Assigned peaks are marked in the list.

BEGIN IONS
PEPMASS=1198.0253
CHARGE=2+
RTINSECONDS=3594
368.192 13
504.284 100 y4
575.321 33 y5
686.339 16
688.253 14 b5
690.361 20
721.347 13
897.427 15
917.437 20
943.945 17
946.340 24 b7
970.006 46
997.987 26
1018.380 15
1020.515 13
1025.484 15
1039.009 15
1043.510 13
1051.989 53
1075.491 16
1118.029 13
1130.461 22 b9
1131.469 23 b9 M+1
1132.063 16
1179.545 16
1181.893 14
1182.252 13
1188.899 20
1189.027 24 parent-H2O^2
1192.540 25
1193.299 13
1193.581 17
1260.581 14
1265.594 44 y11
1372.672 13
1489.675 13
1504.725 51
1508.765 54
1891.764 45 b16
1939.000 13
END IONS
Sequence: DQEEWEEAINEAM[+15.9949]TQAPLM[+15.9949]K
P(correct): 0.90
Other candidates: nothing close
PTMs: oxidation on M13 and oxidation on M19 | Elemental formula: C100H155N25O39S2 | Calculated mass: 2394.0355 Da | Share of listed intensity explained: 34% | Bonds covered: 5 of 19 | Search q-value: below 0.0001 | Observed mass: 2394.036 Da

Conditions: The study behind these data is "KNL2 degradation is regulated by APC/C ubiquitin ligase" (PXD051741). Source species: Arabidopsis thaliana. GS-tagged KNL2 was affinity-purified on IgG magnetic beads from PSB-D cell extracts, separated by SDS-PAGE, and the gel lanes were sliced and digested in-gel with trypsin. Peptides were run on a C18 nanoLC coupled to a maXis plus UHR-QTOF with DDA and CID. Experimental condition: extract: IgG bead affinity purification, in-gel tryptic digest. Digestion was done with trypsin. Note that the instrument was maXis.